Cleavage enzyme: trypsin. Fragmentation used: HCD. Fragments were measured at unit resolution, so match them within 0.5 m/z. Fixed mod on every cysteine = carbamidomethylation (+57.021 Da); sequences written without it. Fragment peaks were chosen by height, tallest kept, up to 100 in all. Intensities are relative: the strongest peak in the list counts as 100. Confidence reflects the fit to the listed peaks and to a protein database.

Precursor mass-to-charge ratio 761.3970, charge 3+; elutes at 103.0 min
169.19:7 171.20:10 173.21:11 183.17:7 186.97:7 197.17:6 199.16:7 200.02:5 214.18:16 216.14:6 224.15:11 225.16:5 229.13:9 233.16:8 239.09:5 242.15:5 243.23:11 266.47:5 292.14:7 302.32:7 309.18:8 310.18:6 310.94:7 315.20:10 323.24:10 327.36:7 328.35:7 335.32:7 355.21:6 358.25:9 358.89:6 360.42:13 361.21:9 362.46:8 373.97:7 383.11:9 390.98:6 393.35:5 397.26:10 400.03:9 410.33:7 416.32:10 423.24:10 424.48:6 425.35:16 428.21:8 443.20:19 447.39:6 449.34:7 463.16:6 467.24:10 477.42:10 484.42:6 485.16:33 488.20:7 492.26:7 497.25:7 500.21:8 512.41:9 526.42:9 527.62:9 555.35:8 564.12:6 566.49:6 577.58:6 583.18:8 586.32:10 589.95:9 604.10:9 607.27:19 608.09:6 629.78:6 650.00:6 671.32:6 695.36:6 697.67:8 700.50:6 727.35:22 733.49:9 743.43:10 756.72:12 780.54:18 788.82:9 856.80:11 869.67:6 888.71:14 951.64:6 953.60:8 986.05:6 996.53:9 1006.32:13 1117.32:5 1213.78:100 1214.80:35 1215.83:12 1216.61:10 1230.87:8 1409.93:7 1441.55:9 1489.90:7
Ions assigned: 360.42 y3, 410.33 b4-H2O, 443.20 y11 3+, 485.16 y8 2+, 727.35 y6, 756.72 b7, 951.64 y8-H2O, 1213.78 y10, 1214.80 y10 13C
Putative peptide: QIVSINTSLIPFLEHDDANR - strong
Modifications: none
Chemical formula: C100H160N28O33
Intensity explained: 25%
Bonds covered: 6 of 19
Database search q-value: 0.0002
Protein match: DNA-directed RNA polymerase subunit beta (rpoB, Q9RVV9)
Organism: Deinococcus radiodurans